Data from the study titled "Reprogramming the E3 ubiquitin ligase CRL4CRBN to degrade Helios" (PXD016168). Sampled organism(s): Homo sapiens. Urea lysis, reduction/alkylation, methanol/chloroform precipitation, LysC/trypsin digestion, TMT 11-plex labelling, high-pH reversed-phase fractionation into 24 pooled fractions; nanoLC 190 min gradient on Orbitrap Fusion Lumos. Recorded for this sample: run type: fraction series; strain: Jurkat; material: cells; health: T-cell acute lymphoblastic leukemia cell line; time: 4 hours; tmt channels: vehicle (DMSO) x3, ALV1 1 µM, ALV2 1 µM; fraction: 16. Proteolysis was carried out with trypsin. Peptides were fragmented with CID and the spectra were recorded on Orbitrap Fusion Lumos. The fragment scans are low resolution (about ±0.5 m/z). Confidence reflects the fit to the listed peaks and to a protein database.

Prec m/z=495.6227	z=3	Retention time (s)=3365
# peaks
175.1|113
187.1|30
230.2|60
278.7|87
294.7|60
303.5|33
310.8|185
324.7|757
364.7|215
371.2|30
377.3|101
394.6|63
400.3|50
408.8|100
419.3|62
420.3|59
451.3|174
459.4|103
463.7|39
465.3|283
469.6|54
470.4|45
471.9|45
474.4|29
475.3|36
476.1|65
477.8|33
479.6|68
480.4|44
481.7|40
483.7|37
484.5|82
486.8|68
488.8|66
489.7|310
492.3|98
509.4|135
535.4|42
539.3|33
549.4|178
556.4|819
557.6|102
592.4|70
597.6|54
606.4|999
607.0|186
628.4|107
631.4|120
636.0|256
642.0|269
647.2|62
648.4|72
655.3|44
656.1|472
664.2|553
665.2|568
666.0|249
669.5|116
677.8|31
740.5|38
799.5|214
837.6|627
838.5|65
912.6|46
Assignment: (tmt)-FDRPALPANVR, probability 0.99
PTMs: a TMT 6/10/11-plex tag on the N-terminus; Molecular formula: C64[13C]4H110N19[15N]O17; Theoretical neutral mass: 1483.8462 Da; Precursor mass error: +0.0 ppm; Cleavages seen: 10 of 10; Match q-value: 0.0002; Protein match: A-kinase anchor protein 11 (AKAP11, Q9UKA4); Location: 403-413; Precursor neutral mass: 1483.846 Da; Residues the ladder does not order: none
Interpreted peaks: 175.1 y1; 459.4 y4; 230.2 y4++; 556.4 y5; 278.7 y5++; 669.5 y6; 740.5 y7; 837.6 y8; 419.3 y8++; 377.3 b1; 492.3 b2; 648.4 b3; 324.7 b3++; 408.8 b5++; 465.3 b6++; 549.4 b8++; 606.4 b9++; 656.1 b10++; 539.3 y5-NH3; 474.4 b2-H2O; 631.4 b3-NH3; 799.5 b5-NH3; 912.6 b6-NH3; 489.7 prec-H2O+++; 557.6 y5 iso1; 838.5 y8 iso1